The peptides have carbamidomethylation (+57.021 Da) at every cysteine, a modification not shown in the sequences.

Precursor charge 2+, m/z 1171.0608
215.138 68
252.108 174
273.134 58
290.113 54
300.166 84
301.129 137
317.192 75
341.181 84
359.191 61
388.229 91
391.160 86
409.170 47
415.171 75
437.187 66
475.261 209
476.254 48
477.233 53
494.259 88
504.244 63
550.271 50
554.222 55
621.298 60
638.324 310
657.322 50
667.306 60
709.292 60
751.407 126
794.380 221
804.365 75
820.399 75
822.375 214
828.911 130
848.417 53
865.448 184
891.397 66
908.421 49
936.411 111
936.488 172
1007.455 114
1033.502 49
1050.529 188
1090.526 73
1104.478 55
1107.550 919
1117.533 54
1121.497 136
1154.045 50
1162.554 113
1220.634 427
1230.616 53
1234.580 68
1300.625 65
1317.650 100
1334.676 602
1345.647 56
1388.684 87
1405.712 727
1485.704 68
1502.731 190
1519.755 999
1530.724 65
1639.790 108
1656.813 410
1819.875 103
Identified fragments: 317.192 is y2+, 388.229 is y3+, 475.261 is y4+, 638.324 is y5+, 751.407 is y6+, 865.448 is y7+, 936.488 is y8+, 1050.529 is y9+, 1107.550 is y10+, 1220.634 is y11+, 1334.676 is y12+, 1405.712 is y13+, 1519.755 is y14+, 1656.813 is y15+, 828.911 is y15++, 1819.875 is y16+, 215.138 is b2+, 359.191 is b4+, 822.375 is b7+, 936.411 is b8+, 1007.455 is b9+, 1121.497 is b10+, 1234.580 is b11+, 300.166 is y2-NH3+, 621.298 is y5-NH3+, 848.417 is y7-NH3+, 1033.502 is y9-NH3+, 1090.526 is y10-NH3+, 1317.650 is y12-NH3+, 1388.684 is y13-NH3+, 1502.731 is y14-NH3+, 1639.790 is y15-NH3+, 820.399 is y15-NH3++, 341.181 is b4-H2O+, 504.244 is b5-H2O+, 667.306 is b6-H2O+, 804.365 is b7-H2O+, 1104.478 is b10-NH3+, 794.380 is a7+, 908.421 is a8+, 1162.554 is prec-NH3++, 252.108 is internal HN, 273.134 is internal YH-CO, 301.129 is internal YH, 409.170 is internal TGSY, 415.171 is internal YHN, 437.187 is internal HNAN
Candidate: LTGSYYHNANLGNANIYSANR(+28.03)
Match confidence: high
Other contenders: -
Mods: dimethylation on R21
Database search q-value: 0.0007
Protein: Porin (Fjoh_1779, A5FJ03)
Protein positions: 269-289
Stretches of unproven order: L1-T2, G3-S4, N20-R21

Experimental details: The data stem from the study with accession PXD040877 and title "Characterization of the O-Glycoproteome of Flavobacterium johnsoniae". The origin of the sample is Flavobacterium johnsoniae UW101. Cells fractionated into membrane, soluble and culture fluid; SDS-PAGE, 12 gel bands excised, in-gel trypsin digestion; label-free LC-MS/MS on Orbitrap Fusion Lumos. Experimental condition: strain: UW101; material: soluble fraction; extract: SDS-PAGE gel bands, trypsin digest. The digesting enzyme was trypsin. MS instrument: Orbitrap Fusion Lumos.